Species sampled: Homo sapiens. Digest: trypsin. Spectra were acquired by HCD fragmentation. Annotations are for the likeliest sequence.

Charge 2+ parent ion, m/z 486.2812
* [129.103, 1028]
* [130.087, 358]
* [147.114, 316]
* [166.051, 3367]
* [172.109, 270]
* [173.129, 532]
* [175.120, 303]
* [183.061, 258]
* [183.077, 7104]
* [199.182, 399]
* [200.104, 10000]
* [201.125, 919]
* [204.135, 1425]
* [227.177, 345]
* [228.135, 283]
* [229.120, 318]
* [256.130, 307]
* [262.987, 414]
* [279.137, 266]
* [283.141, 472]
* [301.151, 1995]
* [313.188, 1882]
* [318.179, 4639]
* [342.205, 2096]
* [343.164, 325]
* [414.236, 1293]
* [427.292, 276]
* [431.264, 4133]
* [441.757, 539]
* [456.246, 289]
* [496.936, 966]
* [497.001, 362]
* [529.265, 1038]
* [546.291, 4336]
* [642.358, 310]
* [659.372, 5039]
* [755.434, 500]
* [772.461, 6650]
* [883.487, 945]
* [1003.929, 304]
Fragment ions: 129.103 = y1-H2O; 130.087 = y1-NH3; 147.114 = y1; 172.109 = a2; 183.077 = b2-NH3; 199.182 = int LL-CO; 200.104 = b2; 201.125 = int LD-CO; 204.135 = y2; 227.177 = int LL; 228.135 = int IN; 229.120 = int LD; 301.151 = y3-NH3; 313.188 = b3; 318.179 = y3; 342.205 = int LLD; 343.164 = int DIN; 414.236 = y4-NH3; 431.264 = y4; 441.757 = y8-H2O^2; 456.246 = int LDIN; 529.265 = y5-NH3; 546.291 = y5; 659.372 = y6; 755.434 = y7-NH3; 772.461 = y7; 883.487 = y8-NH3
Peptide: AQLLDINGK
Estimated probability: 0.99
PTMs: none
Theoretical neutral mass: 970.5447 Da
Bond coverage: 7 of 8
From protein: Dynein regulatory complex subunit 2 (CCDC65, Q8IXS2)
Neutral mass: 970.548 Da